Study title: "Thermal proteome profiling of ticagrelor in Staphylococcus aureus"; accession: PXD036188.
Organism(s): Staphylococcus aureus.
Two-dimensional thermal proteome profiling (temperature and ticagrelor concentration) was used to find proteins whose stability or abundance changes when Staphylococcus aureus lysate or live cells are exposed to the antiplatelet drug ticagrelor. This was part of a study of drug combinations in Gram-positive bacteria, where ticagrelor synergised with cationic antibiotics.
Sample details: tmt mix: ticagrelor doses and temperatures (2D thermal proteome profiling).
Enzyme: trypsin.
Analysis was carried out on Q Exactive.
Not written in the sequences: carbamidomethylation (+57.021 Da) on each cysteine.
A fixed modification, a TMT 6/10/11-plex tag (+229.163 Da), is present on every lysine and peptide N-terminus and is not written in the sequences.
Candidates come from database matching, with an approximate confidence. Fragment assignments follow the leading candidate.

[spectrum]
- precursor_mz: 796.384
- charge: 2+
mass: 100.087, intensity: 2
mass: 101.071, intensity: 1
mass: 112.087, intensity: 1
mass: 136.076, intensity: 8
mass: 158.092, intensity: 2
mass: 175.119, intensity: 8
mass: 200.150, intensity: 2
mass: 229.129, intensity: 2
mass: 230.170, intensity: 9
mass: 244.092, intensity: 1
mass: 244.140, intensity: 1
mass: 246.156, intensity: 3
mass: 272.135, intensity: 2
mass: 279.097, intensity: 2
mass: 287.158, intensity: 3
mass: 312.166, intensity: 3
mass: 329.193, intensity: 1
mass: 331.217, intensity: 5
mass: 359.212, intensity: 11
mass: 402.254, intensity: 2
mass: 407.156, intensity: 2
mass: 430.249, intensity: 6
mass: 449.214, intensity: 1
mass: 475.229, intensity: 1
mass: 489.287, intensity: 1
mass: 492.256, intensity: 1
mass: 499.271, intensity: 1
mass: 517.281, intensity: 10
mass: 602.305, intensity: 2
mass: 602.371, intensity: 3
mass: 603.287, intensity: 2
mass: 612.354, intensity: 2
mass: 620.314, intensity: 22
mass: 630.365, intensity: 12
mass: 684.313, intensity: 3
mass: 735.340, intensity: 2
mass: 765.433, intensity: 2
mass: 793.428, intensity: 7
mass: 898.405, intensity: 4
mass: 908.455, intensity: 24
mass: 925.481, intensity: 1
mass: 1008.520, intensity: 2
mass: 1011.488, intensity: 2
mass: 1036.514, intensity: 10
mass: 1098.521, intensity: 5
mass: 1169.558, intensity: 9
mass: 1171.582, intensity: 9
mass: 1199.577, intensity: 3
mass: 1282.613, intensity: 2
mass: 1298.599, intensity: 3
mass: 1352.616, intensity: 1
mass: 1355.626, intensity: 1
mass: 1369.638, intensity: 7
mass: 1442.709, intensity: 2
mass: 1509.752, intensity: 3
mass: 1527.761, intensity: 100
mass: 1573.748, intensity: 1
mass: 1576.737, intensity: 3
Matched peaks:
- 175.119: y_1+ +R
- 246.156: y_2+ +A
- 684.313: y_5+ +QYM[+15.9949]
- 359.212: b_1+ +E
- 430.249: b_2+ +A
- 517.281: b_3+ +S
- 630.365: b_4+ +I
- 793.428: b_5+ +Y
- 908.455: b_6+ +D
- 1036.514: b_7+ +Q
- 1199.577: b_8+ +Y
- 158.092: y_1-NH3+
- 229.129: y_2-NH3+
- 329.193: y_3-CH4SO+
- 492.256: y_4-CH4SO+
- 620.314: y_5-CH4SO+
- 735.340: y_6-CH4SO+
- 898.405: y_7-CH4SO+
- 1011.488: y_8-CH4SO+
- 1098.521: y_9-CH4SO+
- 1169.558: y_10-CH4SO+
- 499.271: b_3-H2O+
- 612.354: b_4-H2O+
- 1282.613: b_9-CH4SO+
- 331.217: a_1+
- 402.254: a_2+
- 489.287: a_3+
- 602.371: a_4+
- 765.433: a_5+
- 1008.520: a_7+
- 1171.582: a_8+
- 407.156: int(YDQ)
- 101.071: Q immonium
- 112.087: R-NH3 immonium
- 136.076: Y immonium
- 230.170: intact tag
Leading candidate: EASIYDQYM[+15.9949]AR
How sure: high
Modified residues: oxidation on M9 | Calculated monoisotopic mass: 1590.7551 Da | Matched intensity: 58% | Cleavages seen: 10 of 10 | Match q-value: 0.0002 | Precursor neutral mass: 1590.753 Da